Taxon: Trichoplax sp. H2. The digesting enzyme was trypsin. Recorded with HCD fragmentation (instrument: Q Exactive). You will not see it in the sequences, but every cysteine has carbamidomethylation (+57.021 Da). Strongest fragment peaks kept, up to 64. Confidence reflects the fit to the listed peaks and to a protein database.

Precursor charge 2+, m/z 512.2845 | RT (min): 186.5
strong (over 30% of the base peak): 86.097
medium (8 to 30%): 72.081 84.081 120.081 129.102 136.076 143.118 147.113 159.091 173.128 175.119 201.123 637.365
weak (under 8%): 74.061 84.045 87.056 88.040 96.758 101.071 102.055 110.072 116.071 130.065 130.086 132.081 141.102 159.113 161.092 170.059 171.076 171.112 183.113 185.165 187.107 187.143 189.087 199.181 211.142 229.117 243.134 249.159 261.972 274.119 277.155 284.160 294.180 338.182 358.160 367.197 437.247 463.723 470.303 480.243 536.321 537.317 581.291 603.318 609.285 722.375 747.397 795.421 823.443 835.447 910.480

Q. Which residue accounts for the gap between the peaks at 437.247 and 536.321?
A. The spacing comes out at 99.074. That corresponds to valine (V), residue mass 99.068.

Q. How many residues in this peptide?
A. 8 residues in total.

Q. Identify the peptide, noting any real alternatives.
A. ISWTVVYR (confidence 0.99)

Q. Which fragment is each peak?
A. 175.119: y(1), 338.182: y(2), 437.247: y(3), 536.321: y(4), 637.365: y(5), 823.443: y(6), 910.480: y(7), 201.123: b(2), 183.113: b(2)-H2O, 173.128: a(2), 274.119: int. SW, 72.081: imm V, 74.061: imm T, 86.097: imm L/I, 136.076: imm Y, 159.091: imm W

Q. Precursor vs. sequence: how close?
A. Referenced to the computed m/z of 512.2847, the error is -0.5 ppm.

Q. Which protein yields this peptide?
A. Large ribosomal subunit protein eL24 (TRIADDRAFT_63955, B3RY96, Trichoplax adhaerens), residues 49 to 56.